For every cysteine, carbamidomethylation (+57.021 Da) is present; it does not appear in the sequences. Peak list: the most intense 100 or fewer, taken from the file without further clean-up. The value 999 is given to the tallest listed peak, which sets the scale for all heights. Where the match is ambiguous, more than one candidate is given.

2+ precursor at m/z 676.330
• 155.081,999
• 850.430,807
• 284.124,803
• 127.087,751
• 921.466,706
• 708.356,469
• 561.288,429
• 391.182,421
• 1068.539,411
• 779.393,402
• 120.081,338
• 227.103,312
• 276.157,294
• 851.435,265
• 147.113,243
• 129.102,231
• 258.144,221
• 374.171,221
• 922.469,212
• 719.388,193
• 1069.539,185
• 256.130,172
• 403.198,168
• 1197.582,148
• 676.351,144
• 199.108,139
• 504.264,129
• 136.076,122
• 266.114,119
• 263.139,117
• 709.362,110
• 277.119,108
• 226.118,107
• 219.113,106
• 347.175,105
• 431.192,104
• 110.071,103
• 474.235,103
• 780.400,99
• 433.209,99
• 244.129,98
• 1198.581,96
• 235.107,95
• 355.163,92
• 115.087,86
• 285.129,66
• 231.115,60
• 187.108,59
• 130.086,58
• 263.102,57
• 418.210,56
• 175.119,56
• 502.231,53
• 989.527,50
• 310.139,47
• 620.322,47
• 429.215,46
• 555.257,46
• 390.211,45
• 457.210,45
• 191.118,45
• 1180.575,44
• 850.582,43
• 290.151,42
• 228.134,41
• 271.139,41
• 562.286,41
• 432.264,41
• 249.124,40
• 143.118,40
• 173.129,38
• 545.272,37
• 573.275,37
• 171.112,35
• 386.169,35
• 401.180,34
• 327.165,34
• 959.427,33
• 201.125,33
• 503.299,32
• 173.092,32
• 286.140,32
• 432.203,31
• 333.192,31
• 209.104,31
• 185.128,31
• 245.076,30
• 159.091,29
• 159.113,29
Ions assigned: 147.113: y1 +K, 276.157: y2 +E, 391.182: y3 +D, 504.264: y4 +I, 561.288: y5 +G, 708.356: y6 +F, 779.393: y7 +A, 850.430: y8 +A, 921.466: y9 +A, 1068.539: y10 +F, 1197.582: y11 +E, 155.081: b2 +GP, 284.124: b3 +E, 431.192: b4 +F, 502.231: b5 +A, 129.102: y1-H2O, 130.086: y1-NH3, 258.144: y2-H2O, 266.114: b3-H2O, 555.257: b6-H2O, 127.087: a2, 256.130: a3, 403.198: a4, 474.235: a5, 143.118: internal GI-CO, 171.112: internal GI, 191.118: internal FA-CO, 199.108: internal PE-CO, 219.113: internal FA, 227.103: internal PE, 245.076: internal DE, 249.124: internal EF-CO, 277.119: internal EF, 286.140: internal GID, 290.151: internal FAA, 374.171: internal PEF, 433.209: internal FGID, 120.081: imm(F), 285.129: b3 13C, 709.362: y6 13C, 780.400: y7 13C, 851.435: y8 13C, 922.469: y9 13C, 1069.539: y10 13C, 1198.581: y11 13C
Proposed peptide: GPEFAAAFGIDEK
Chance of being right: 0.99
PTMs: none
Elemental formula: C62H90N14O20
Explained intensity: 81%
Cleavages seen: 11 of 12
Protein match: Cupin type-1 domain-containing protein (LOC101257482, A0A3Q7H0U9)
Observed mass: 1350.645 Da
Residues whose order the peaks leave open: G1-P2

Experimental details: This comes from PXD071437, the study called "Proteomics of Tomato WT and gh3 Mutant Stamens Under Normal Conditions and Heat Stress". The sample under study is from Solanum lycopersicum. Proteomes of tomato Micro-Tom wild type and gh3 mutant stamens are compared. Stamens from 10 mm buds were sampled under normal conditions and after 5 days of heat stress. The design tests genotype and heat effects. The sample: strain: Micro-Tom; material: stamens from 10 mm floral buds. The digest was prepared with trypsin. The measurements were made on Q Exactive.